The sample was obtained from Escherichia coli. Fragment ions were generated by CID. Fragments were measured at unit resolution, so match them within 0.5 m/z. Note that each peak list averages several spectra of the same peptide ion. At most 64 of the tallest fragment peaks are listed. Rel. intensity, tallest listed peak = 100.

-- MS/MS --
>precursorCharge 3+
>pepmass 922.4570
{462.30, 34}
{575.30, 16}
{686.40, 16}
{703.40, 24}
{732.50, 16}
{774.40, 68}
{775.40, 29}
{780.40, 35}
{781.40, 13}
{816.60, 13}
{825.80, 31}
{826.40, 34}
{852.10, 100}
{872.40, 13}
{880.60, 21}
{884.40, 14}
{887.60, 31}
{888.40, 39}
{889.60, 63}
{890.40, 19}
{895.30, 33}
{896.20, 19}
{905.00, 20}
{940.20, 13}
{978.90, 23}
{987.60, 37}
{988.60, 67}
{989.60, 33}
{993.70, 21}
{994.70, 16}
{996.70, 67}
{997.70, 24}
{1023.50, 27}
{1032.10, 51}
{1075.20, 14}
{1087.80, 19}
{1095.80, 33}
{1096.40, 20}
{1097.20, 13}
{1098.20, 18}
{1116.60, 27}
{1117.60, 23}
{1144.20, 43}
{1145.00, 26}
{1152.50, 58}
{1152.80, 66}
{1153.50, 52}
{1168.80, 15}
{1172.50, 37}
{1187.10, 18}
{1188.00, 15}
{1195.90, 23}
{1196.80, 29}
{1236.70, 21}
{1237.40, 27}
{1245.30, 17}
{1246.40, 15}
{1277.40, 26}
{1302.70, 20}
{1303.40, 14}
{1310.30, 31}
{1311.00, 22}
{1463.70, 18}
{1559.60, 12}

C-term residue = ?
Lysine, i.e. K.

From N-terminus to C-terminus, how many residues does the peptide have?
Number of residues: 24.

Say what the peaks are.
462.30  y4
575.30  y5
703.40  y6
774.40  y7
887.60  y8
988.60  y9
1116.60  y10
1302.70  y11
993.70  y17++
1303.40  y23++
895.30  b8
1463.70  b13
732.50  b13++
825.80  b14++
889.60  b15++
940.20  b16++
996.70  b17++
1032.10  b18++
1095.80  b19++
1152.80  b20++
1310.30  b23++
686.40  y6-NH3
1168.80  y21-H2O++
816.60  b14-H2O++
880.60  b15-H2O++
987.60  b17-H2O++
1187.10  b21-H2O++
1236.70  b22-H2O++
780.40  b7 or y13++
775.40  y7 13C
896.20  b8 13C
989.60  y9 13C
1117.60  y10 13C

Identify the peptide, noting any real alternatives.
C(cam)HNPTGIDPTLEQWQTLAQLSVEK 99%

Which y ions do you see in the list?
y4, y5, y6, y7, y8, y9, y10, y11, y17 and y23.

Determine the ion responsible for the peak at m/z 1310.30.
Peak m/z 1310.30 -> b23++: the first 23 residues (CHNPTGIDPTLEQWQTLAQLSVE), charge 2+.

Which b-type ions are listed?
b8, b13, b14, b15, b16, b17, b18, b19, b20 and b23.